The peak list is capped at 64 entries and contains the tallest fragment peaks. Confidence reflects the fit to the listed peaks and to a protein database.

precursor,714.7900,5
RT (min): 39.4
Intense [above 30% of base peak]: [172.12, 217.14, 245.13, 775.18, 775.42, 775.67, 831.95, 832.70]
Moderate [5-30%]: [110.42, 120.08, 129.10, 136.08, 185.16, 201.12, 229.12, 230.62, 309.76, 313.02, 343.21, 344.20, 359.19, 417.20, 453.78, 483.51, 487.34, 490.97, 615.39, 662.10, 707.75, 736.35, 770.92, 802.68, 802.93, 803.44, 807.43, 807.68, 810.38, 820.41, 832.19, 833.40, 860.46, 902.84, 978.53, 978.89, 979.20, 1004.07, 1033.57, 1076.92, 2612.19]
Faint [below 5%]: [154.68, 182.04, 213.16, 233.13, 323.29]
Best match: MLVEYTQNQKDVLSEKEKKLEEYKQKLAR picked at isotope +1 (confidence 85%); none of these (confidence 15%)
Modified residues: none | Theoretical neutral mass: 3567.8971 Da | Bonds covered: 7 of 28 | Organism: Homo sapiens | Observed mass: 3568.914 Da (M+1 peak)
Peak labels:
136.08,imm(Y)
217.14,a2
245.13,b2
344.20,b3
453.78,y7^2
487.34,y4
615.39,y5
978.53,y24^3
1004.07,y16^2

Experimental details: The sample comes from Homo sapiens. Protease: trypsin. MS/MS fragmentation: HCD.